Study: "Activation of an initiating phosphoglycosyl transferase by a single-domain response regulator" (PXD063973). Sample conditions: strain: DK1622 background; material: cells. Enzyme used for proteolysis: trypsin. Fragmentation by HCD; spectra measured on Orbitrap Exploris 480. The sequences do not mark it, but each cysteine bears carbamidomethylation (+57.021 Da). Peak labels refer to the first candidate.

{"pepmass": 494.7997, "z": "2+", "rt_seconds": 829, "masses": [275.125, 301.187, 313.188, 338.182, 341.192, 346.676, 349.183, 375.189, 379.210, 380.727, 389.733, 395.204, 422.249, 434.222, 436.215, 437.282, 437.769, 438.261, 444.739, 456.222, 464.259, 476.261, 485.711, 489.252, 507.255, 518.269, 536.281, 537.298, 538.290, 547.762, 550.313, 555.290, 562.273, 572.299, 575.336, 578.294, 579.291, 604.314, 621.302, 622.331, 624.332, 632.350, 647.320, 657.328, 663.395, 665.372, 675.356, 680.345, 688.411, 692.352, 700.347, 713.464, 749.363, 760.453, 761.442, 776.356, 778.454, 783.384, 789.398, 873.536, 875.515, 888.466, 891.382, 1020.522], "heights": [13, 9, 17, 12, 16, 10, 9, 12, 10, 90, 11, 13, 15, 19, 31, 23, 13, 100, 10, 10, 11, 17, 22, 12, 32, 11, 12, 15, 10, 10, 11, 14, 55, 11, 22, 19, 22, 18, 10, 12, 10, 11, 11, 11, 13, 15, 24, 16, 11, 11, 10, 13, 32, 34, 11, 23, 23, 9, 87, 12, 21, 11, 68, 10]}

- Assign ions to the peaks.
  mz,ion
301.187,y3
665.372,y6
778.454,y7
389.733,y7(2+)
875.515,y8
438.261,y8(2+)
688.411,b6
873.536,b8
761.442,y7-17

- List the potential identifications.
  {"IPIQHVGKP": "98%"}

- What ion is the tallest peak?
  What appears at m/z 438.261 is y8(2+), namely the last 8 residues (PIQHVGKP), charge 2+.

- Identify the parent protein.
  Immunity MXAN-0049 protein domain-containing protein (MXAN_0847, Q1DE14), residues 54 to 62.